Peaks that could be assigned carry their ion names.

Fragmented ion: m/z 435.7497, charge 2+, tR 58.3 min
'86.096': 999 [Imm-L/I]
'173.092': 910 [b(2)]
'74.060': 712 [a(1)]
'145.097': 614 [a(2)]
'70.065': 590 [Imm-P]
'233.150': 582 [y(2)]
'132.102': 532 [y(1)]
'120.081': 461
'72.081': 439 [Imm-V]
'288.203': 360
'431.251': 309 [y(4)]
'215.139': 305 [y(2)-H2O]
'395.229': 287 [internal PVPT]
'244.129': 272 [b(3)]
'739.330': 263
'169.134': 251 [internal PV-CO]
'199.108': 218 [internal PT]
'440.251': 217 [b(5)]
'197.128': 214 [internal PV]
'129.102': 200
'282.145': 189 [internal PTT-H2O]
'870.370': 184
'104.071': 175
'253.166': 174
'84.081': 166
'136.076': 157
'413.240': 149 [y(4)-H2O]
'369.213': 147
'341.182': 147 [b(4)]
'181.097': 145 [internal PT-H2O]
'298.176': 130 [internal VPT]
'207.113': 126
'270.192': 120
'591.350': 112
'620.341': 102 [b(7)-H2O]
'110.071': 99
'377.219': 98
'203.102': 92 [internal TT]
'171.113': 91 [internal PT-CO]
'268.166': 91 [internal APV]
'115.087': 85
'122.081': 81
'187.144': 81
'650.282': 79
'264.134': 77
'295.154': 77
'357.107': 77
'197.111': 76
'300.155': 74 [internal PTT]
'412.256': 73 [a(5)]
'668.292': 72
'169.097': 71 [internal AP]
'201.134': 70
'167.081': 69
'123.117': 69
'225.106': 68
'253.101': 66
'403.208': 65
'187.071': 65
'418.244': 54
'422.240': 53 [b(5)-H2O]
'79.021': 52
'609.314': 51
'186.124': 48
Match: TAAPVPTTL [99%]
Calculated monoisotopic mass: 869.4858 Da
Mass error: -1.1 ppm
Intensity explained: 68%
Protein match: CCR4-NOT transcription complex subunit 9 (CNOT9, Q92600)
Residues: 6-14
Protein's organism: Homo sapiens
Measured neutral mass: 869.485 Da
Order taken from the database: T1-A2, P6-T7

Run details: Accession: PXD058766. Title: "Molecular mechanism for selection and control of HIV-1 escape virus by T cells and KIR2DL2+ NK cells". The study's record names Homo sapiens and Human immunodeficiency virus 1. Sample conditions: strain: CD4.221-C*12:02; material: B lymphoblastoid cells; treatment: HIV-1 NL4-3 PolV472A infection; genotype: virus Pol V472A mutant; time: 3 days post infection; extract: HLA class I peptides (W6/32 immunoprecipitation); fraction: even fraction pool. No digest: the peptides were measured without adding a protease. Instrument used: Q Exactive HF.